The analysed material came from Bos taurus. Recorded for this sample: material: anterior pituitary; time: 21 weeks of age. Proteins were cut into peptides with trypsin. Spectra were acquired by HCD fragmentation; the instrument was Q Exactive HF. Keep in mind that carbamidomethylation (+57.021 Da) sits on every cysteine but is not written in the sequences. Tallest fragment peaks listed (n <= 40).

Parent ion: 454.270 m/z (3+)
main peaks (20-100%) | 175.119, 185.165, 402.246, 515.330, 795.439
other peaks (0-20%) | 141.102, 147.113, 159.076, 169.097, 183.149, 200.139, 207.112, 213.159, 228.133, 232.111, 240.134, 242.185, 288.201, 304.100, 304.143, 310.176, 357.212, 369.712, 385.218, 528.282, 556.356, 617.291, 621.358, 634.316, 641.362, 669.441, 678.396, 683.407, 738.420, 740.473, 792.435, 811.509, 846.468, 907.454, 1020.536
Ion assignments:
y3 402.25
y4 515.33
a2 185.17
y1 175.12
y5 678.40
b6 683.41
y8 1020.54
y3-NH3 385.22
y7 907.45
internal IN-CO 200.14
y6 792.44
b7 846.47
internal KLD 357.21
y2 288.20
internal IK 242.19
b2 213.16
internal IN 228.13
Ranking:
1) VIKLDNYINLR [99%]
Elemental formula: C62H105N17O17
Theoretical neutral mass: 1359.7874 Da
Backbone bonds with an ion: 9 of 10
Precursor neutral mass: 1359.788 Da
Order not fixed by the main ion series: V1-I2